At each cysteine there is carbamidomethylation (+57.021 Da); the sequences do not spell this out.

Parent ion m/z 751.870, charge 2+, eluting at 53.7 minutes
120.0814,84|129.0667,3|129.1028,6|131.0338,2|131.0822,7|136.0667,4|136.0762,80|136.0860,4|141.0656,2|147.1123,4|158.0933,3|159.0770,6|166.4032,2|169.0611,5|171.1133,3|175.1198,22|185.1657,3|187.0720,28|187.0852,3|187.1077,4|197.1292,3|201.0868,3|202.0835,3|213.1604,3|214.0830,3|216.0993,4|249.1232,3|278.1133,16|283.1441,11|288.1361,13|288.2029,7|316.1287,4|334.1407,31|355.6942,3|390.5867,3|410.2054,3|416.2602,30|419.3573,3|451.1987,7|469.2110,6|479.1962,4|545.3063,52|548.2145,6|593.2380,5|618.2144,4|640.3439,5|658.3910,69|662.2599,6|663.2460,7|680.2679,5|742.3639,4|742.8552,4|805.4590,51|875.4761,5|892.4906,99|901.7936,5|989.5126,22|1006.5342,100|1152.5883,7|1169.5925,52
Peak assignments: 120.08 (imm. F) | 136.08 (imm. Y) | 158.09 (y1-NH3) | 159.08 (a2) | 169.06 (b2-H2O) | 175.12 (y1) | 187.07 (b2) | 202.08 (int(NS)) | 278.11 (int(YN)) | 288.20 (y2) | 316.13 (b3-H2O) | 334.14 (b3) | 416.26 (y3) | 479.20 (b4-H2O) | 545.31 (y4) | 593.24 (b5-H2O) | 658.39 (y5) | 680.27 (b6-H2O) | 805.46 (y6) | 892.49 (y7) | 989.51 (y8-NH3) | 1006.53 (y8) | 1169.59 (y9)
Rank 1: EGFYNSFLEQLR
Confidence in the match: 99%
Elemental formula: C69H99N17O21
Theoretical neutral mass: 1501.7201 Da
Intensity explained: 83%
Backbone bonds with an ion: 10 of 11
Observed mass: 1501.725 Da
Order taken from the database: E1-G2

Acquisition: The biological material was derived from Homo sapiens. Fragment ions were generated by HCD.